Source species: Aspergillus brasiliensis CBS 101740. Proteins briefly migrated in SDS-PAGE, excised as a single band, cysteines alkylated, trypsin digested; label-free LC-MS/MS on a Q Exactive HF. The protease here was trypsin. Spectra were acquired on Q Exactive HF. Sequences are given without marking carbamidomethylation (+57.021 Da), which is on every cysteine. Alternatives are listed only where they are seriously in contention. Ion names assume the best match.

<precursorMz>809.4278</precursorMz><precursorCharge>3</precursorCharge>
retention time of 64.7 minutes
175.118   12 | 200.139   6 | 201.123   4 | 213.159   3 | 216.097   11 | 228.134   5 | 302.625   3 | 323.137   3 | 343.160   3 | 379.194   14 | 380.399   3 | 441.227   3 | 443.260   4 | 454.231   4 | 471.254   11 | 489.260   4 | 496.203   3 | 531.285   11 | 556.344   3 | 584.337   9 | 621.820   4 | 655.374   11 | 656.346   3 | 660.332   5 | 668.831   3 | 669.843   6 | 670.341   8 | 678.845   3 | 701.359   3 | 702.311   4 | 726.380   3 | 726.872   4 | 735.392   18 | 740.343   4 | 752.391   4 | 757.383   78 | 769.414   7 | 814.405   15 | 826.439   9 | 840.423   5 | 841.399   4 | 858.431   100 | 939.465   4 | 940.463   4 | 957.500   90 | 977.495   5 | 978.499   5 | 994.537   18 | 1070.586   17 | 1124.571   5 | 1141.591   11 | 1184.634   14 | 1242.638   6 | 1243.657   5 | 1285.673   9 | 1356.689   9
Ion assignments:
- 175.118: y1 +R
- 531.285: y4 +NLE
- 660.332: y5 +E
- 757.383: y6 +P
- 379.194: y6^2
- 858.431: y7 +T
- 957.500: y8 +V
- 1070.586: y9 +L
- 1184.634: y10 +N
- 1285.673: y11 +T
- 752.391: y13^2 +AF
- 978.499: y18^2
- 471.254: b4
- 584.337: b5 +L
- 655.374: b6 +A
- 769.414: b7 +N
- 826.439: b8 +G
- 994.537: b10 +PA
- 1141.591: b11 +F
- 1242.638: b12 +T
- 621.820: b12^2
- 1356.689: b13 +N
- 678.845: b13^2
- 735.392: b14^2 +L
- 740.343: y6-NH3
- 840.423: y7-H2O
- 841.399: y7-NH3
- 940.463: y8-NH3
- 454.231: b4-NH3
- 977.495: b10-NH3
- 489.260: b10-NH3^2
- 1124.571: b11-NH3
- 669.843: b13-H2O^2
- 670.341: b13-NH3^2
- 726.380: b14-H2O^2
- 726.872: b14-NH3^2
- 443.260: a4
- 556.344: a5
- 200.139: int. NL-CO
- 201.123: int. VT
- 213.159: int. VL
- 216.097: int. TN
- 228.134: int. NL
- 343.160: int. ENV
Sequence: KENVLANGPAFTNLVTPENLER (99%)
PTMs: none
Chemical formula: C106H172N30O35
Mass error: +0.6 ppm
Matched intensity: 92%
Source protein: Cholesterol oxidase (ASPBRDRAFT_204420, A0A1L9URA2)
Position in protein: 1195-1216
Measured neutral mass: 2425.262 Da
Order not fixed by the main ion series: K1-V4, N19-E21